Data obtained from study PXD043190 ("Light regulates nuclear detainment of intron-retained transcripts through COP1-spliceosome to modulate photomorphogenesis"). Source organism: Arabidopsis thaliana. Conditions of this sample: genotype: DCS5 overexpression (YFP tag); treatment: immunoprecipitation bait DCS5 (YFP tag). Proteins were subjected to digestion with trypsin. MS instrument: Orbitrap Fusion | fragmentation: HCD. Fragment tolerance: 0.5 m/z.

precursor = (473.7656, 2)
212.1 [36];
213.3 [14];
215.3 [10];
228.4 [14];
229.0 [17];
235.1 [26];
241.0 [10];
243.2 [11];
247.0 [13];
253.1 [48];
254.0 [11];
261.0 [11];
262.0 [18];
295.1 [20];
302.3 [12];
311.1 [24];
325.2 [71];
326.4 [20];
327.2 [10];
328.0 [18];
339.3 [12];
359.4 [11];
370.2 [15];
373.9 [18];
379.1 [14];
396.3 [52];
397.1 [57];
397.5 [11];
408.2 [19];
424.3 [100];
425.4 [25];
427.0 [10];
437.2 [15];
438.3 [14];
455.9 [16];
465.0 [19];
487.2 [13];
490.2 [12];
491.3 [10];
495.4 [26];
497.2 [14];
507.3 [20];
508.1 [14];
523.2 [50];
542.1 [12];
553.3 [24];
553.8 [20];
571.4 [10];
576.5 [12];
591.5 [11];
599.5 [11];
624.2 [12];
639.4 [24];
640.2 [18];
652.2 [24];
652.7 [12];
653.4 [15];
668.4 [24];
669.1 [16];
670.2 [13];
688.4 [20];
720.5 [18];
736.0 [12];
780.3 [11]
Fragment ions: -
Putative peptide: no reliable match
Precursor neutral mass: 945.517 Da